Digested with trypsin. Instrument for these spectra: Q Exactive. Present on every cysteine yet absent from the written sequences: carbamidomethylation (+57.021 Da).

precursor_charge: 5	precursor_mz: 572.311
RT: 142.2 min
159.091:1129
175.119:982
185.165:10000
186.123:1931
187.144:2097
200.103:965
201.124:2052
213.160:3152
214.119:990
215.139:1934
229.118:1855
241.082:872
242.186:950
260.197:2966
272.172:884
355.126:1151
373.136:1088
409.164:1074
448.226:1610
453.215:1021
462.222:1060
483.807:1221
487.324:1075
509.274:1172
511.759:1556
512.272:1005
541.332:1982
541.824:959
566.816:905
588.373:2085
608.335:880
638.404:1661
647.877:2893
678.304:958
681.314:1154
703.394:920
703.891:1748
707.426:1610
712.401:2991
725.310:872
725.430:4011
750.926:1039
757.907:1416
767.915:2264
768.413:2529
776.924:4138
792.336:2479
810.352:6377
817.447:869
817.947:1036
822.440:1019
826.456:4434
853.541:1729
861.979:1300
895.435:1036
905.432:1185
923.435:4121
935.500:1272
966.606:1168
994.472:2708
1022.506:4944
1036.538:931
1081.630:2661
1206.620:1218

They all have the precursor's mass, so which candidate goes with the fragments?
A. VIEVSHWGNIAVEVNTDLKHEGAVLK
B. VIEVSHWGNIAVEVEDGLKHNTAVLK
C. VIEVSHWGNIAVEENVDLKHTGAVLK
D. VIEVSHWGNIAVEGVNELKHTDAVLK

Which one? C, VIEVSHWGNIAVEENVDLKHTGAVLK. Matched b and y ion counts: 10 for A, 9 for B, 18 for C and 9 for D.

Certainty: 0.99
Assigned peaks: 159.091 = immonium W, 185.165 = a2, 186.123 = int. NV-CO, 201.124 = int. EV-CO, 213.160 = b2, 214.119 = int. NV, 229.118 = int. EV, 242.186 = y2-H2O, 260.197 = y2, 355.126 = int. EEN-H2O, 373.136 = int. EEN, 483.807 = y9++, 487.324 = y5, 511.759 = b9++, 541.332 = y10++, 588.373 = y6, 647.877 = y12++, 703.394 = y13-H2O++, 703.891 = y13-NH3++, 707.426 = y7-H2O, 712.401 = y13++, 725.430 = y7, 767.915 = y14-H2O++, 768.413 = y14-NH3++, 776.924 = y14++, 817.447 = y15-H2O++, 817.947 = y15-NH3++, 826.456 = y15++, 853.541 = y8, 861.979 = y16++, 966.606 = y9, 1022.506 = b9, 1081.630 = y10, 1206.620 = b11